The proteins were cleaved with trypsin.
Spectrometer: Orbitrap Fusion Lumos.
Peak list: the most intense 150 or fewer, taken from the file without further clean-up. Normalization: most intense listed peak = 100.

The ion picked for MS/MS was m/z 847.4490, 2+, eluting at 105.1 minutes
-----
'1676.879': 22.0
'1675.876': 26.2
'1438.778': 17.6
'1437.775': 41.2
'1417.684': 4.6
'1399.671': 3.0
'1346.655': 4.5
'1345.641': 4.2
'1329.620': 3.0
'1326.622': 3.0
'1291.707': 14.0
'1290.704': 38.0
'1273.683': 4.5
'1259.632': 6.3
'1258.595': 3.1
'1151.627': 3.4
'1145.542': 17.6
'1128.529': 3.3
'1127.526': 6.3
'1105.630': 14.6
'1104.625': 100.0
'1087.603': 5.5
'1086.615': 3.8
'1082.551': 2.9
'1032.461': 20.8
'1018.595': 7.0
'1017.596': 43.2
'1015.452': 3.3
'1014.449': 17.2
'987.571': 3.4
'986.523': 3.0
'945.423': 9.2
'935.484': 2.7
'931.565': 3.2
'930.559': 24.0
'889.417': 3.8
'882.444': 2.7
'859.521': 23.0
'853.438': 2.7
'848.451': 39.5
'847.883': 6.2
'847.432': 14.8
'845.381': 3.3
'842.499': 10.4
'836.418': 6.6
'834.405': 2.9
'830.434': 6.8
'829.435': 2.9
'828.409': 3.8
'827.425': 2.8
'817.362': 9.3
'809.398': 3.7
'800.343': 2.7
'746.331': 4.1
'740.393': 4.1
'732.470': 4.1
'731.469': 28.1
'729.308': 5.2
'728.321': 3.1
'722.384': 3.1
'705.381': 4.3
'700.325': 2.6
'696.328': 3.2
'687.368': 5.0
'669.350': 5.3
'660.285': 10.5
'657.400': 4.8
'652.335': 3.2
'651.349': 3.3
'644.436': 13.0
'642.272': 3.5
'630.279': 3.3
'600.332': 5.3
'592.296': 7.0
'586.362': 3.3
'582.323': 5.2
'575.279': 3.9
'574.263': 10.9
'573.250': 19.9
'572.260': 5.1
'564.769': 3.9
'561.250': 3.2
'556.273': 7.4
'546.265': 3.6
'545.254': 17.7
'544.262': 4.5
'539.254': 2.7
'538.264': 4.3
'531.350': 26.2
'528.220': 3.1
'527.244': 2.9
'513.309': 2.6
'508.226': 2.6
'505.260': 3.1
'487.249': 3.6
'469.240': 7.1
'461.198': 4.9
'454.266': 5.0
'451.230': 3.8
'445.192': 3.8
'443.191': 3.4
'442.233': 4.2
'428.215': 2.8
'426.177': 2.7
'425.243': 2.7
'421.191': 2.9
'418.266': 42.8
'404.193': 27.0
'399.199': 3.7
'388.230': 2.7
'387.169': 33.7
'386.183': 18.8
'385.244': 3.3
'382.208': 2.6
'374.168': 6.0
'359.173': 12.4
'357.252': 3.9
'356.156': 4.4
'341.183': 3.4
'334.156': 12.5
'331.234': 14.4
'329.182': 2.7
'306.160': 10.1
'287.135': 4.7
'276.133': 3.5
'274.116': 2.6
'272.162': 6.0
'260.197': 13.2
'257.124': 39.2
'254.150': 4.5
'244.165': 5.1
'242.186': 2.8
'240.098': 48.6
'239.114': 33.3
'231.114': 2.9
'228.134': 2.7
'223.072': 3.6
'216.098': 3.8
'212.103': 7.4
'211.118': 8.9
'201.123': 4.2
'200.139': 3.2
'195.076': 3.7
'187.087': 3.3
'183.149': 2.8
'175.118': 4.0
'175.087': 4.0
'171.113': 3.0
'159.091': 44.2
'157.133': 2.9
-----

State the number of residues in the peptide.
It contains 15 residues.

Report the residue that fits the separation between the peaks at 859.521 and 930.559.
The difference is 71.038, which corresponds to alanine (A), residue mass 71.037.

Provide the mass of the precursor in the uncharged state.
The expression (m/z − 1.00728) × 2 evaluates to 1692.883 Da.

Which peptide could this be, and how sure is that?
QQFWSSAQSLLSAIK
Confidence: almost certain
Other possibilities: n/a

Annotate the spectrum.
260.197 [y2] | 331.234 [y3] | 418.266 [y4] | 531.350 [y5] | 644.436 [y6] | 731.469 [y7] | 859.521 [y8] | 930.559 [y9] | 1017.596 [y10] | 1104.625 [y11] | 1290.704 [y12] | 1437.775 [y13] | 257.124 [b2] | 404.193 [b3] | 242.186 [y2-H2O] | 842.499 [y8-NH3] | 1086.615 [y11-H2O] | 1087.603 [y11-NH3] | 1273.683 [y12-NH3] | 239.114 [b2-H2O] | 240.098 [b2-NH3] | 386.183 [b3-H2O] | 387.169 [b3-NH3] | 572.260 [b4-H2O] | 573.250 [b4-NH3] | 746.331 [b6-H2O] | 817.362 [b7-H2O] | 945.423 [b8-H2O] | 1032.461 [b9-H2O] | 1145.542 [b10-H2O] | 1417.684 [b13-NH3] | 201.123 [int. SL] | 216.098 [int. QS] | 254.150 [int. LSA-H2O] | 272.162 [int. LSA] | 274.116 [int. WS] | 276.133 [int. QF] | 287.135 [int. SAQ] | 306.160 [int. FW-CO] | 329.182 [int. QSL] | 334.156 [int. FW] | 374.168 [int. SSAQ] | 385.244 [int. LLSA] | 159.091 [immonium W] | 732.470 [y7 iso1] | 931.565 [y9 iso1] | 1018.595 [y10 iso1] | 1105.630 [y11 iso1] | 1291.707 [y12 iso1] | 1438.778 [y13 iso1]

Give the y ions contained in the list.
y2, y3, y4, y5, y6, y7, y8, y9, y10, y11, y12 and y13.

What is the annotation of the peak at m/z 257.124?
m/z 257.124: b2, the first 2 residues (QQ), charge 1+.